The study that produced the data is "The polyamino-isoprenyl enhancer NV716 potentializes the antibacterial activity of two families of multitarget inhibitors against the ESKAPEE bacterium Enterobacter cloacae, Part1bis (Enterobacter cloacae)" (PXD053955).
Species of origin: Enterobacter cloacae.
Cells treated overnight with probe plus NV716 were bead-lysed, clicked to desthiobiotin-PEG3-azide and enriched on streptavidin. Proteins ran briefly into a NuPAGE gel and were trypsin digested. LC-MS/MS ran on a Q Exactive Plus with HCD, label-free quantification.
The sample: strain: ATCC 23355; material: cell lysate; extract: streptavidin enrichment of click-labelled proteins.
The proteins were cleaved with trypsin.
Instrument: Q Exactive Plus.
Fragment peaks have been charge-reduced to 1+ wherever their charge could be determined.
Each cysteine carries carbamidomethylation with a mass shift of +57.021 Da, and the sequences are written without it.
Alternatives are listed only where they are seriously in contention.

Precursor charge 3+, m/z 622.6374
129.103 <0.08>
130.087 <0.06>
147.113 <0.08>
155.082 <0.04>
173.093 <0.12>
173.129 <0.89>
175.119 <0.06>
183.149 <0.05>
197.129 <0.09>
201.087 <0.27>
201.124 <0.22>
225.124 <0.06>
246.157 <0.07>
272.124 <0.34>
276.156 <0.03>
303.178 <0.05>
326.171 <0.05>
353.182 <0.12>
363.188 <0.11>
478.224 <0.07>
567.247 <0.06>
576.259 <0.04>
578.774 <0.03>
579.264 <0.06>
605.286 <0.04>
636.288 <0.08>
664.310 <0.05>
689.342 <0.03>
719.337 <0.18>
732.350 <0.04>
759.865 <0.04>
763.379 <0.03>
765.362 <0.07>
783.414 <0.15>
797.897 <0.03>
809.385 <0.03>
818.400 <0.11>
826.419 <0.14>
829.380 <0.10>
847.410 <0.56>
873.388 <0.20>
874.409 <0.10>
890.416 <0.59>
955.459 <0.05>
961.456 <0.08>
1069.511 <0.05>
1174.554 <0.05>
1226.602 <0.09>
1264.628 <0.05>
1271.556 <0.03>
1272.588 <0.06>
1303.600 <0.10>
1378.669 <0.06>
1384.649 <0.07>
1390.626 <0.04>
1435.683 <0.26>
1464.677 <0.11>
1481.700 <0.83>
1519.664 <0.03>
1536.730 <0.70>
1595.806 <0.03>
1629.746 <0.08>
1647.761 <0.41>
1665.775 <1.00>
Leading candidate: AEALPLDSNHVNTEEAR, 99%
Mass error: -0.6 ppm
Backbone bonds with an ion: 13 of 16
Order not fixed by the main ion series: A1-E2, T13-E15
Peak labels:
- 175.119: y1
- 246.157: y2
- 605.286: y5
- 719.337: y6
- 818.400: y7
- 955.459: y8
- 1069.511: y9
- 578.774: y10++
- 1271.556: y11
- 636.288: y11++
- 1384.649: y12
- 1481.700: y13
- 797.897: y14++
- 201.087: b2
- 272.124: b3
- 1464.677: y13-NH3
- 732.350: y13-H2O++
- 173.093: a2
- 326.171: int(PLD)
- 664.310: int(PLDSNH)